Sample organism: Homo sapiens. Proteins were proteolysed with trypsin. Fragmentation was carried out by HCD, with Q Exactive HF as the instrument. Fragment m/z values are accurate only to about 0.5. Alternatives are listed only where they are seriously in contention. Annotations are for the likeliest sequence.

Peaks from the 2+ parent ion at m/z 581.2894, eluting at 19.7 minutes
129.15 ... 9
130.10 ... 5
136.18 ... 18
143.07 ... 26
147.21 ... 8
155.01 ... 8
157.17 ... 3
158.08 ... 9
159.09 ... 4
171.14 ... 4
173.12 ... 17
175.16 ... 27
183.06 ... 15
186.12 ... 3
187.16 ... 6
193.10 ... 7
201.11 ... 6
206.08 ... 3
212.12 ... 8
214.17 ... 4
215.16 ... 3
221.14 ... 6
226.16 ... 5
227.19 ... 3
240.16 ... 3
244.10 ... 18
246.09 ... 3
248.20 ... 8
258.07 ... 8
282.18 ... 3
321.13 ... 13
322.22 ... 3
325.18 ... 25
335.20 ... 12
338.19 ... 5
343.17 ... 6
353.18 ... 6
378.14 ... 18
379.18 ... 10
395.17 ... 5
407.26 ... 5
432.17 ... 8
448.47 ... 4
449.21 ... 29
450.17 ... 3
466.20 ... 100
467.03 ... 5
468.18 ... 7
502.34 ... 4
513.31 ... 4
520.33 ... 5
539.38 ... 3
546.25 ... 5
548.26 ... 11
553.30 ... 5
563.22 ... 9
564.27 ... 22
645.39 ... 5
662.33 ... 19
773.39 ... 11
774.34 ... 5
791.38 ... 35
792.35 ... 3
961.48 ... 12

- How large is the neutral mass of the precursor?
  A neutral mass of 1160.564 Da follows from (m/z − 1.00728) × 2.

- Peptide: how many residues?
  Peptide length = 11 residues.

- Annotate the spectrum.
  [(147.21, "y1 +K"), (248.20, "y2 +T"), (335.20, "y3 +S"), (449.21, "y4 +N"), (548.26, "y5 +V"), (662.33, "y6 +N"), (791.38, "y7 +E"), (961.48, "y9 +GI"), (201.11, "b2 +EA"), (258.07, "b3 +G"), (129.15, "y1-H2O"), (432.17, "y4-NH3"), (645.39, "y6-NH3"), (773.39, "y7-H2O"), (183.06, "b2-H2O"), (240.16, "b3-H2O"), (353.18, "b4-H2O"), (173.12, "a2"), (343.17, "a4"), (450.17, "y4 isotope"), (792.35, "y7 isotope")]

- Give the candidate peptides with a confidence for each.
  EAGIENVNSTK
Certainty: secure